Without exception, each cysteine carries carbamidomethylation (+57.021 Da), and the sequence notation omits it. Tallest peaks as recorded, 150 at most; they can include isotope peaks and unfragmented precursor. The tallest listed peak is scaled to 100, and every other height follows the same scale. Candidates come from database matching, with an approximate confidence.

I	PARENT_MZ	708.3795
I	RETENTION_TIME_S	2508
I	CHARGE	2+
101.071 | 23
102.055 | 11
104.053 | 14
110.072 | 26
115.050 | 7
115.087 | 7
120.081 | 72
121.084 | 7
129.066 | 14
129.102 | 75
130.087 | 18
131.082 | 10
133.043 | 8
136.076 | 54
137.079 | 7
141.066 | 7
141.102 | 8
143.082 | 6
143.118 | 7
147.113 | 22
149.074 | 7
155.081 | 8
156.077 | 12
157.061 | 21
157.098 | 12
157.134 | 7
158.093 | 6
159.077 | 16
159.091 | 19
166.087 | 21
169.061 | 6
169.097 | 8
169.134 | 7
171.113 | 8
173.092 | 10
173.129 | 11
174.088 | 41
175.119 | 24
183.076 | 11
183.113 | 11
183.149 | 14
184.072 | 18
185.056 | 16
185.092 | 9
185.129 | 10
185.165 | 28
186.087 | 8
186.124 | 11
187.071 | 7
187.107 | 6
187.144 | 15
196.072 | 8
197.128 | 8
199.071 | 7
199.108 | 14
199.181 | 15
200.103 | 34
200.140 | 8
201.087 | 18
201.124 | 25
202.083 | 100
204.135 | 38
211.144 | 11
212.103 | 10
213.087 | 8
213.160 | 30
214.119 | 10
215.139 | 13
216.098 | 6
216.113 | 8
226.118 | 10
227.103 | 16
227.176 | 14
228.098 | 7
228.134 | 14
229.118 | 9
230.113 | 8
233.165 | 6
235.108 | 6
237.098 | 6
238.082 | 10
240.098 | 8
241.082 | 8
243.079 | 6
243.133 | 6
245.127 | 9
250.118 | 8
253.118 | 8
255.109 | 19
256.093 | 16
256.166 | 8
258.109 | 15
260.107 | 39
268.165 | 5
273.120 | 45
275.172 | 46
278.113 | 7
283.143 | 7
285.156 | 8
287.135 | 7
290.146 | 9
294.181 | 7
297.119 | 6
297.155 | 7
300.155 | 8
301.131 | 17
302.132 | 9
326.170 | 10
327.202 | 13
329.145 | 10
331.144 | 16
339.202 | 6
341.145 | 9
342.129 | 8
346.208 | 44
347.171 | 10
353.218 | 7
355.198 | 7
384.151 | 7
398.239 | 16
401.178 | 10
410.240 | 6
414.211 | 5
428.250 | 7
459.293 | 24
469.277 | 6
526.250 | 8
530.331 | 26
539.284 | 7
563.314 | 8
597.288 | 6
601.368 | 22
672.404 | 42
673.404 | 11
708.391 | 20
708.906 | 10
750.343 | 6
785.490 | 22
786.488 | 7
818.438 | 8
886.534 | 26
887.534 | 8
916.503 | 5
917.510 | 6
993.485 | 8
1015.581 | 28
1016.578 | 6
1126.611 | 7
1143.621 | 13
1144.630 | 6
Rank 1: NSAQETLAAALAAGK
Reliability: 99%
Bonds covered: 13 of 14 | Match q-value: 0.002 | Stretches of unproven order: N1-S2
Peaks accounted for:
ion	m/z
y1	147.113
y2	204.135
y3	275.172
y4	346.208
y5	459.293
y6	530.331
y7	601.368
y8	672.404
y9	785.490
y10	886.534
y11	1015.581
b2	202.083
b3	273.120
b4	401.178
y1-H2O	129.102
y1-NH3	130.087
y2-H2O	186.124
y2-NH3	187.107
y12-NH3	1126.611
y12-H2O²⁺	563.314
b2-H2O	184.072
b2-NH3	185.056
b3-H2O	255.109
b3-NH3	256.093
b4-NH3	384.151
a2	174.088
a3	245.127
internal-AAG	200.103
internal-AAA	214.119
internal-LAA	256.166
internal-SAQ	287.135
internal-LAAA	327.202
internal-AQE	329.145
Imm-Q	101.071
Imm-E	102.055
y8 M+1	673.404
y9 M+1	786.488
y10 M+1	887.534
y11 M+1	1016.578

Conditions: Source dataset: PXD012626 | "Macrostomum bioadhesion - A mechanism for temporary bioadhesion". organism=Macrostomum lignano. Sample details: strain: DV1. Digestion was done with trypsin. These are HCD spectra acquired on Q Exactive.